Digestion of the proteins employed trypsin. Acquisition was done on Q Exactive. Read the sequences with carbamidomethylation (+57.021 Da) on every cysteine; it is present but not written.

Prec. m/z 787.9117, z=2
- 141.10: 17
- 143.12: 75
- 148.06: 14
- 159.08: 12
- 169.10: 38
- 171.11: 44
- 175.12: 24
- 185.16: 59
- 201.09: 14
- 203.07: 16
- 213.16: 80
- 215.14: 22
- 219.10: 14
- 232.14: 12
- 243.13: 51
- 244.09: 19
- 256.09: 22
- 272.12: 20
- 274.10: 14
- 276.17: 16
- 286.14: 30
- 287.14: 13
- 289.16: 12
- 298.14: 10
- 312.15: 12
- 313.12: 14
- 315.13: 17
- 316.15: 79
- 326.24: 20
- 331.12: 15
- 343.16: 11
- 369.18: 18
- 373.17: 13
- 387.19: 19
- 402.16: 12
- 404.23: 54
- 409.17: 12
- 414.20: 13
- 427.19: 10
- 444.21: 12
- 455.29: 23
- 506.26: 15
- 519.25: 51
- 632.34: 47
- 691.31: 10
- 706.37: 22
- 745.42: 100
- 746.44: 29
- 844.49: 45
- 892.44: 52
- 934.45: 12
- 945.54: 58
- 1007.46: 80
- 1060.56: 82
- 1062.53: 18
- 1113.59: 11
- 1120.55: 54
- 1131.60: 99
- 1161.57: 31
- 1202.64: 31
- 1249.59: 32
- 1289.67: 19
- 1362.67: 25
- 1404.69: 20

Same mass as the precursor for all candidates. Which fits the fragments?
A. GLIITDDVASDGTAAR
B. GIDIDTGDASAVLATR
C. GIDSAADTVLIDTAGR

Result: C, GIDSAADTVLIDTAGR. Ion matches (b and y): 3 for A, 6 for B and 17 for C.

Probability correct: 0.90
Peak labels:
- a2, 143.12
- int SA, 159.08
- b2, 171.11
- y1, 175.12
- int VL-CO, 185.16
- int DS, 203.07
- int VL, 213.16
- y2, 232.14
- int DSA-H2O, 256.09
- int DSA, 274.10
- b3, 286.14
- int IDS-H2O, 298.14
- int IDS, 316.15
- int VLI, 326.24
- b4, 373.17
- int IDSA, 387.19
- y4, 404.23
- b5, 444.21
- y5, 519.25
- y6, 632.34
- y7, 745.42
- y8, 844.49
- y9, 945.54
- y10, 1060.56
- y11-H2O, 1113.59
- y11, 1131.60
- y12, 1202.64
- y13, 1289.67
- y14, 1404.69